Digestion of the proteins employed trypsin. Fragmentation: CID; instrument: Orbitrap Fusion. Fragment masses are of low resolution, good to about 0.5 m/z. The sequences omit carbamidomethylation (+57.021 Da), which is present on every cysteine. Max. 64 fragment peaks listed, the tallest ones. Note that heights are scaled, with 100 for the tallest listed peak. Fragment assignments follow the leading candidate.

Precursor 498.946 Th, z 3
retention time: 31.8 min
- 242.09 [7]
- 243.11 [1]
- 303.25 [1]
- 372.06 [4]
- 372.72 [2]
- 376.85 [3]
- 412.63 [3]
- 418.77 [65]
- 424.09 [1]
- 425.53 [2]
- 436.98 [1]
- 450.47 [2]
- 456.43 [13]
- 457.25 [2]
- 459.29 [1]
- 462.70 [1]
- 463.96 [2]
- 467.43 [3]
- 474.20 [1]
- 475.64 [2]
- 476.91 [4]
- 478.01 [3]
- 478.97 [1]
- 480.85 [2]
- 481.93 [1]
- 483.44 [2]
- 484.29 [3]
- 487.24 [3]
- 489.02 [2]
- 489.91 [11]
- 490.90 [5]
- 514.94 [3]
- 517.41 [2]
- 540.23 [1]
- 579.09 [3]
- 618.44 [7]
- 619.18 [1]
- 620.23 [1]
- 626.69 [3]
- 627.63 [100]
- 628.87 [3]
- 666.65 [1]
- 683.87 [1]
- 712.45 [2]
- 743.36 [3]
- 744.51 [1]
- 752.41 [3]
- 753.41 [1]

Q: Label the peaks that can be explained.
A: y4 at 517.41 | y6 at 743.36 | y8^2+ at 514.94 | y9^2+ at 579.09 | y10^2+ at 627.63 | y10^3+ at 418.77 | y11^3+ at 456.43 | b3 at 242.09 | b5 at 467.43 | b7 at 752.41 | b7^2+ at 376.85 | b9^2+ at 489.91 | y6 13C at 744.51 | b7 13C at 753.41

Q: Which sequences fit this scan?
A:
  AGLPQREPETLQR, probability 99%

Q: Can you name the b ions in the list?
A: b3, b5, b7 and b9.

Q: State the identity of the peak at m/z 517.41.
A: Identity of m/z 517.41: y4 - the last 4 residues (TLQR), charge 1+.

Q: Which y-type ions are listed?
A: y4, y6, y8, y9, y10 and y11.